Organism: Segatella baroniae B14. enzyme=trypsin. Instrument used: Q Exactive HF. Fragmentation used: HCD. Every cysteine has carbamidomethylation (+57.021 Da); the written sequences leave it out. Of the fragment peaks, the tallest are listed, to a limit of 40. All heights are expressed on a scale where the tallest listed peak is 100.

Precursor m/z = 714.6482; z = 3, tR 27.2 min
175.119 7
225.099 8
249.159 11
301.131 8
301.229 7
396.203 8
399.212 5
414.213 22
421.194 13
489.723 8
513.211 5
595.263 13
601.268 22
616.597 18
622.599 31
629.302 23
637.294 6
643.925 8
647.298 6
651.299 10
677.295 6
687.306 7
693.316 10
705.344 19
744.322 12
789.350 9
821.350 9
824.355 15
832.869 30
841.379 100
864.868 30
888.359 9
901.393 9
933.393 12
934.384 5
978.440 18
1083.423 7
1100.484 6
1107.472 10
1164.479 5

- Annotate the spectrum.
  y1 175.12
internal-HS 225.10
a2 249.16
internal-YH 301.13
b3-H2O 396.20
y3 399.21
b3 414.21
y7(2+) 421.19
y8(2+) 489.72
y10-NH3(2+) 595.26
y16(3+) 622.60
y5 629.30
y11(2+) 647.30
precursor-CH4SO(3+) 693.32
y6 744.32
y14-CH4SO(2+) 789.35
y14(2+) 821.35
y7-NH3 824.36
y15-CH4SO(2+) 832.87
y7 841.38
y15(2+) 864.87
y16-CH4SO(2+) 901.39
y16(2+) 933.39
y8 978.44
y9 1107.47
b10 1164.48

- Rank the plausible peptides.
  LYHSSNM[+15.9949]SVEHPDTEHSR [near certain]